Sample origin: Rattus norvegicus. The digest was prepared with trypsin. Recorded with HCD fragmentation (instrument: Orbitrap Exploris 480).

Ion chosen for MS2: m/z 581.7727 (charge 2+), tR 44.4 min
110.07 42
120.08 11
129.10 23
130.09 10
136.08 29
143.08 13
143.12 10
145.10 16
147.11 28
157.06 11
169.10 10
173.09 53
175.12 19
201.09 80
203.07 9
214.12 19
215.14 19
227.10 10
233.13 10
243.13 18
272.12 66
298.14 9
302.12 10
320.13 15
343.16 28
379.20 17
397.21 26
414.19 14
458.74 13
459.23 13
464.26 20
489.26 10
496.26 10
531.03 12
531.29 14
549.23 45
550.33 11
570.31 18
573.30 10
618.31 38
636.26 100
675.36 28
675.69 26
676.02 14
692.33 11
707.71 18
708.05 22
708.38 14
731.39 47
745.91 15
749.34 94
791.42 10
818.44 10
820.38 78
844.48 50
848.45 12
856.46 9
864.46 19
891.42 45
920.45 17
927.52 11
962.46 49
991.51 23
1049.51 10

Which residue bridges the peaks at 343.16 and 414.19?
Gap of 71.03 observed, consistent with residue mass 71.04 for alanine (A).

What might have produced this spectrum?
AEAAALSPQC(+45.99)R, 99%

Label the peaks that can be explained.
175.12 = y1, 549.23 = y4, 636.26 = y5, 749.34 = y6, 820.38 = y7, 891.42 = y8, 962.46 = y9, 201.09 = b2, 272.12 = b3, 343.16 = b4, 414.19 = b5, 173.09 = a2, 143.08 = int. AA, 214.12 = int. AAA
Another precursor seems to contribute: ATM(+15.99)LIENVEK (2+), giving 147.11 = y1, 320.13 = b3, 618.31 = y5, 731.39 = y6, 844.48 = y7, 991.51 = y8